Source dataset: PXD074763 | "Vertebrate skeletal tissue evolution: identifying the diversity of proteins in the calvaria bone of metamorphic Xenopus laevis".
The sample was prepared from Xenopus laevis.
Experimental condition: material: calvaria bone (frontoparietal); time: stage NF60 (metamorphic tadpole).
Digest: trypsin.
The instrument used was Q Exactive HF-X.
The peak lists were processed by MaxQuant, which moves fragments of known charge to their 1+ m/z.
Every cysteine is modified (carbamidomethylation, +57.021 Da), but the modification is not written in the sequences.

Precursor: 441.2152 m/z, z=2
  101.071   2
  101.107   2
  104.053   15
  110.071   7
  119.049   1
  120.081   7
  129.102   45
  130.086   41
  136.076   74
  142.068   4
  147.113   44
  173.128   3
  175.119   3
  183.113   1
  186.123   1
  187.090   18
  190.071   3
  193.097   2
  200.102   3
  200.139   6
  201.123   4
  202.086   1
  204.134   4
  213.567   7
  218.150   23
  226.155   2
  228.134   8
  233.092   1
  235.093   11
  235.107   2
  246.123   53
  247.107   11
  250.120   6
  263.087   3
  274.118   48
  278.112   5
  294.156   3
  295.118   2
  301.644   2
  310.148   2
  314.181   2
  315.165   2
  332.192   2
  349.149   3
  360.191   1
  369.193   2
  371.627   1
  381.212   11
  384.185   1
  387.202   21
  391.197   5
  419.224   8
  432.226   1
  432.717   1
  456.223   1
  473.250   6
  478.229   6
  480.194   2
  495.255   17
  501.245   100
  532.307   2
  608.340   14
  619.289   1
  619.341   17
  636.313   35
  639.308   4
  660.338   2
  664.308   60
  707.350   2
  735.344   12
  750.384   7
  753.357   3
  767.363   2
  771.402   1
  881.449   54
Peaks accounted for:
imm. Q: 101.071
imm. K: 101.107
imm. M: 104.053
y1-H2O: 129.102
y1-NH3: 130.086
y1: 147.113
y2-H2O: 186.123
y2: 204.134
a2: 235.093
b2: 263.087
y3-H2O: 314.181
y3-NH3: 315.165
y3: 332.192
y4: 419.224
y5: 532.307
y6: 619.341
y7: 750.384
Possible sequences:
#1 MMSLSQGK - very high, 99%
Mods: none | Formula: C35H64N10O12S2 | Cleavages seen: 7 of 7